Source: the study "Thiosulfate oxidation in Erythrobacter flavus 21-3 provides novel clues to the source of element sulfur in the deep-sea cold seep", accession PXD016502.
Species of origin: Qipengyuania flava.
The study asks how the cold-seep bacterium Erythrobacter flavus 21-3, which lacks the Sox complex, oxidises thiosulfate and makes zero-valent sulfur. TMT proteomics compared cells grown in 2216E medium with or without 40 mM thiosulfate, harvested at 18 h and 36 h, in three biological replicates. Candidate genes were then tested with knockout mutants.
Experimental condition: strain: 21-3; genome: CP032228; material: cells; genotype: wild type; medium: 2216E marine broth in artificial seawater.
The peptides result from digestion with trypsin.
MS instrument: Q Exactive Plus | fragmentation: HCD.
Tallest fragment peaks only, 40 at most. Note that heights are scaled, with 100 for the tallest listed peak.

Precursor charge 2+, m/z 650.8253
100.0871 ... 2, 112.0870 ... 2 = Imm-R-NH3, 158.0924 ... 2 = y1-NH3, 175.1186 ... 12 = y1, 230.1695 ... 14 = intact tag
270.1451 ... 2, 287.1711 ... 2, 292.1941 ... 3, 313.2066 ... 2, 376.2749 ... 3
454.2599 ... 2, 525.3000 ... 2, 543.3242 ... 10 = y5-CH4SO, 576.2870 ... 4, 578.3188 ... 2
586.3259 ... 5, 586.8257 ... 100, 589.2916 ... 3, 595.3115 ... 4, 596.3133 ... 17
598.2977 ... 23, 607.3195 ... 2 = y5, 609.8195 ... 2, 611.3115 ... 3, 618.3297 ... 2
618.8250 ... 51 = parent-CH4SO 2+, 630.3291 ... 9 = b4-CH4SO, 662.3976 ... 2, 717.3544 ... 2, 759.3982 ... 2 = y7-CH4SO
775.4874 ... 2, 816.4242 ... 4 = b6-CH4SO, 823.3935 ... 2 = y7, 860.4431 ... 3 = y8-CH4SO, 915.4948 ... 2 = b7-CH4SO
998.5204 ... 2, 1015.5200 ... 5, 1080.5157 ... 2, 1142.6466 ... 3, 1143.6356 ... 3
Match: [TMT6plex]-M[Oxidation]TTDSVVM[Oxidation]R
Estimated probability: 0.90
Mods: a TMT 6/10/11-plex tag on the N-terminus, oxidation on M1 and oxidation on M8
Elemental formula: C49[13C]4H94N13[15N]O19S2
Theoretical neutral mass: 1299.6366 Da
Error: -0.4 ppm
Bonds covered: 3 of 8
Protein's organism: Qipengyuania flava
Observed mass: 1299.636 Da